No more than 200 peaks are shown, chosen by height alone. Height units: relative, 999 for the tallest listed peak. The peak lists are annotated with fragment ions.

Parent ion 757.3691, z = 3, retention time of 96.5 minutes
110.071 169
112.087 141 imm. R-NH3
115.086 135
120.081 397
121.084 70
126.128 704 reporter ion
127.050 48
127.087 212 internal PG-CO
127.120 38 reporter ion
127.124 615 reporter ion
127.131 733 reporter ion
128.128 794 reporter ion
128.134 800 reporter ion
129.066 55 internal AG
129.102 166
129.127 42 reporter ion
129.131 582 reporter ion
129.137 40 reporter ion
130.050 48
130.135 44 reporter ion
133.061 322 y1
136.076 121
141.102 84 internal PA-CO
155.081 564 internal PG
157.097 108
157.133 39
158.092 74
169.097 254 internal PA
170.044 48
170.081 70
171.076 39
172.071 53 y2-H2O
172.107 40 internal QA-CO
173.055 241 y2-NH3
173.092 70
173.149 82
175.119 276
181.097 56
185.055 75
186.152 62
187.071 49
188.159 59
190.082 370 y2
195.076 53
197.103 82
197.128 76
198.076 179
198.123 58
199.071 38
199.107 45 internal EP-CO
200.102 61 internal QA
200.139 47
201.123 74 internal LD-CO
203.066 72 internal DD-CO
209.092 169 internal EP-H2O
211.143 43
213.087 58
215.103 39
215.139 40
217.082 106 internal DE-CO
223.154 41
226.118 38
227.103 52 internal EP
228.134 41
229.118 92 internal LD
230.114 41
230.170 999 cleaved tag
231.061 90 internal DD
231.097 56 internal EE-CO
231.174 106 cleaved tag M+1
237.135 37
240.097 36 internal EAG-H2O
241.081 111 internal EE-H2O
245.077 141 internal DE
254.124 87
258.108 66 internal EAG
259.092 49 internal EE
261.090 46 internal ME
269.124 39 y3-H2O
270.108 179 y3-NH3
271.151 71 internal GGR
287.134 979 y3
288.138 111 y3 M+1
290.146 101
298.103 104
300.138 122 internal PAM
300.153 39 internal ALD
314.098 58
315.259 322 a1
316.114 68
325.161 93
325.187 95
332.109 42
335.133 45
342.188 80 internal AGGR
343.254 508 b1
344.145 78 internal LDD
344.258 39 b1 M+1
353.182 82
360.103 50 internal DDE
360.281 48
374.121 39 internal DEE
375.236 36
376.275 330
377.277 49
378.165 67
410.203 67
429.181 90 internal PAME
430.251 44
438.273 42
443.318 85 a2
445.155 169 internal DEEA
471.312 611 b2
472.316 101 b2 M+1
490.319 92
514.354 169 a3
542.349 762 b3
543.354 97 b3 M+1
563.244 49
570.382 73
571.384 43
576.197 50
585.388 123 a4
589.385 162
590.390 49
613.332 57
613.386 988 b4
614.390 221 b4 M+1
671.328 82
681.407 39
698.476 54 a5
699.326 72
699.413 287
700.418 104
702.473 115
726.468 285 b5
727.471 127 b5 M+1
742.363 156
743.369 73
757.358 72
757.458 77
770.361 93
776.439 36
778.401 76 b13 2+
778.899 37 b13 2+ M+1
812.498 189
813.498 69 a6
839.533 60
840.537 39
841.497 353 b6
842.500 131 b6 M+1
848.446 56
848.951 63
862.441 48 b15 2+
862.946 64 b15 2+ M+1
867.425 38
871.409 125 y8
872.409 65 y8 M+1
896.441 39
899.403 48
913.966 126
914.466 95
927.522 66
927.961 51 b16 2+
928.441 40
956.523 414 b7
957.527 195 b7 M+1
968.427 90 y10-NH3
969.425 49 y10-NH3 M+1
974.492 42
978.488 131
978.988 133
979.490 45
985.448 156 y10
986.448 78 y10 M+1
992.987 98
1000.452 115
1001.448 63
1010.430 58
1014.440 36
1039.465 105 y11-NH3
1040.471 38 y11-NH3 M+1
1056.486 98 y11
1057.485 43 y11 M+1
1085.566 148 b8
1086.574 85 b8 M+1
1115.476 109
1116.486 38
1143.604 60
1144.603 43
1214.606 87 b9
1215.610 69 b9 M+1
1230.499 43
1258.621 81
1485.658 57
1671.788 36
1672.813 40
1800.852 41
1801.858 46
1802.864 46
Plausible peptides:
  [TMT6plex]-LQAALDDEEAGGRPAMEPGN: very high
Modified residues: a TMT 6/10/11-plex tag on the N-terminus
Molecular formula: C91[13C]4H153N26[15N]O35S
Precursor error: +0.3 ppm
Intensity explained: 68%
Cleavages seen: 17 of 19
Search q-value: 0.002
Source protein: Heterogeneous nuclear ribonucleoprotein U (HNRNPU, Q00839)
Protein positions: 38-57
Species: Homo sapiens
Residues whose order the peaks leave open: P14-A15

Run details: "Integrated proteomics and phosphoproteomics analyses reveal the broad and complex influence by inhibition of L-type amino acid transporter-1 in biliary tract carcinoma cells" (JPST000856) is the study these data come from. Species sampled: Homo sapiens. Sample details: strain: HuCCT1; material: biliary tract cancer cells; extract: whole proteome. The peptides result from digestion with trypsin. The spectra were recorded on Q Exactive.